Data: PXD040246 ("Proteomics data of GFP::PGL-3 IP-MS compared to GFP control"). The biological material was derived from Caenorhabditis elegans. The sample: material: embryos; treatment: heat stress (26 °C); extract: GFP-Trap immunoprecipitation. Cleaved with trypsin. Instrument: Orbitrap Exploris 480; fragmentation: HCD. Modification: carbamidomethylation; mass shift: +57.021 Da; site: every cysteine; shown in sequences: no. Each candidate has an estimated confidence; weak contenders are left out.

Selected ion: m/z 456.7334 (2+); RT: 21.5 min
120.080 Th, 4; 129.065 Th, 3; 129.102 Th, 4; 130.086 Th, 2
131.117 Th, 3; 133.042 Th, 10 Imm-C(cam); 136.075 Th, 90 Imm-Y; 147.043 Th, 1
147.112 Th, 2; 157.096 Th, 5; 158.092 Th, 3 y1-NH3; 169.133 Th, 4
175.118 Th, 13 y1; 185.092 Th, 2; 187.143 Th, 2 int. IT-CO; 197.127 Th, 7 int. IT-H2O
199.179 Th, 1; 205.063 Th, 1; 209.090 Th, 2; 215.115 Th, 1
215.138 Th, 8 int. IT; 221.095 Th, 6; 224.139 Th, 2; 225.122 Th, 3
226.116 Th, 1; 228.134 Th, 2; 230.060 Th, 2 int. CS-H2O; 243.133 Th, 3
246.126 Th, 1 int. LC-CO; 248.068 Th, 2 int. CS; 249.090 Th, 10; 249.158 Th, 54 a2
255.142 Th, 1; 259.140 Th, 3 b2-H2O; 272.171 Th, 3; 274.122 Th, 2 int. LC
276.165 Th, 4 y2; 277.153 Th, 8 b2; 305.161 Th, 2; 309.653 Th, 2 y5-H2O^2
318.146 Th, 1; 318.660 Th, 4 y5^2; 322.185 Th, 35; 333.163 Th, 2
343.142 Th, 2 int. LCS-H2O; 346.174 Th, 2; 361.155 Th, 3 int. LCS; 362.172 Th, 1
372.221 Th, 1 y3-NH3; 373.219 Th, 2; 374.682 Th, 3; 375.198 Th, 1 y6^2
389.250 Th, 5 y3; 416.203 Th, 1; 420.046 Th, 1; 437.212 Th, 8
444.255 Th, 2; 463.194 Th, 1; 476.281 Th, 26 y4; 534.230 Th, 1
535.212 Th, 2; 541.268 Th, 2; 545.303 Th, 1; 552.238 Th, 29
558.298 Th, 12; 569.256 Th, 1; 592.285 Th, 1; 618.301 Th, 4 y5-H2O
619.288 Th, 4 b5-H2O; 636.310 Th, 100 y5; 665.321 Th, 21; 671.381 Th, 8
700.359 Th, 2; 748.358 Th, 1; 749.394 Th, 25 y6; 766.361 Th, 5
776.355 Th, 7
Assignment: YLCSITR
Estimated probability: 99%
Mods: only the fixed ones; Precursor error: -1.4 ppm; From protein: MMS19 nucleotide excision repair protein (mms-19, O76384); Residues: 849-855; Taxon: Caenorhabditis elegans; Precursor neutral mass: 911.452 Da; Residues whose order the peaks leave open: none